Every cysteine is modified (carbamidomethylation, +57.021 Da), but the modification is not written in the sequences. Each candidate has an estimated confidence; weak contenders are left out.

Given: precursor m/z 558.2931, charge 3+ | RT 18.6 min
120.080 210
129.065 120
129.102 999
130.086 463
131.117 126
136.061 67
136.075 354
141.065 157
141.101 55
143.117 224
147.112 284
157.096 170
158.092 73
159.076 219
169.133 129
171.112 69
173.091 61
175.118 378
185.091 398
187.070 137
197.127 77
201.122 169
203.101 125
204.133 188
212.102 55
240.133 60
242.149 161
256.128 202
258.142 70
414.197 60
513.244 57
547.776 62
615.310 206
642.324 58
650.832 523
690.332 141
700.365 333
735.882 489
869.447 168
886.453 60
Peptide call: TTAVANQTPEESIRR (probable, 90%)
Mods: none; Formula: C68H117N23O26; Monoisotopic mass: 1671.8540 Da; Precursor error: +2.1 ppm; Explained intensity: 39%; Cleavages seen: 5 of 14; Protein's organism: Phaeodactylum tricornutum
Fragment matches: y1 = 175.118; y10(2+) = 615.310; y11(2+) = 650.832; y12(2+) = 700.365; y13(2+) = 735.882; b2 = 203.101; y1-NH3 = 158.092; y7-NH3 = 869.447; y11-NH3(2+) = 642.324; b2-H2O = 185.091; b3-H2O = 256.128; int(AVA) = 242.149

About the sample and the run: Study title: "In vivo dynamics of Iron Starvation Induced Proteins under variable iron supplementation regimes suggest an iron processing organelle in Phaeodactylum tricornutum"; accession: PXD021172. Taxon: Phaeodactylum tricornutum. Sample details: material: cells. Cleaved with trypsin. Tandem mass spectra were obtained on Q Exactive Plus.